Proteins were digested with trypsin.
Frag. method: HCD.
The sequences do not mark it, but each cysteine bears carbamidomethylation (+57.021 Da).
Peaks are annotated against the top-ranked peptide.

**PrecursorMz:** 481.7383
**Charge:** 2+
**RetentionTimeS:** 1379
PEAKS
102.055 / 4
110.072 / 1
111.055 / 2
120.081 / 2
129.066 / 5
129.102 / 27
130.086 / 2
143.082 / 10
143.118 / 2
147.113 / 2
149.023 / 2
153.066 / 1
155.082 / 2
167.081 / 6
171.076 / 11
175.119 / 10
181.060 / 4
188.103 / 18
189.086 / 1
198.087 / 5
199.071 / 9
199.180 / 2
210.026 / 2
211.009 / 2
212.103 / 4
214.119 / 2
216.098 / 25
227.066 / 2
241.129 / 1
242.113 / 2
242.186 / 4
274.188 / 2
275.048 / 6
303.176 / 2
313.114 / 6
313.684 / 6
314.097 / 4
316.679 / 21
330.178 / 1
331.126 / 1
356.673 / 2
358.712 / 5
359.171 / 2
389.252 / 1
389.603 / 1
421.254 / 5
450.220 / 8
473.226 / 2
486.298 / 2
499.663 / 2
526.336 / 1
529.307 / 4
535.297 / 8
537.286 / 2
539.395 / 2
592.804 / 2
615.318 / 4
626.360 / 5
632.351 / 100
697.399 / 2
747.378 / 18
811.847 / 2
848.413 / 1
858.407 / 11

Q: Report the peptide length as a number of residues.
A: 8 residues in total.

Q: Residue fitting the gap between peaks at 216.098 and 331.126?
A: The difference is 115.028, which corresponds to asparagine (N) with deamidation, residue mass 115.027.

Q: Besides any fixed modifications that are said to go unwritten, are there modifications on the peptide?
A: Yes. Mods: deamidation on N3.

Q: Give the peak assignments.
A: [(175.119, "y1 +R"), (274.188, "y2 +V"), (421.254, "y3 +F"), (535.297, "y4 +N"), (632.351, "y5 +P"), (316.679, "y5^2"), (747.378, "y6 +N[+0.9840]"), (216.098, "b2 +NT"), (331.126, "b3 +N[+0.9840]"), (198.087, "b2-H2O"), (199.071, "b2-NH3"), (313.114, "b3-H2O"), (314.097, "b3-NH3"), (188.103, "a2"), (473.226, "prec-NH3^2"), (212.103, "internal-PN"), (359.171, "internal-PNF"), (120.081, "F immonium")]

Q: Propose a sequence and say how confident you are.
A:
  NTN[+0.9840]PNFVR, very high, 99%

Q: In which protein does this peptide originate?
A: Myosin-10 (MYH10, P35580), residues 670 to 677 (other genes whose proteins hold it: 1).

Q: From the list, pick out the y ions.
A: y1, y2, y3, y4, y5 and y6.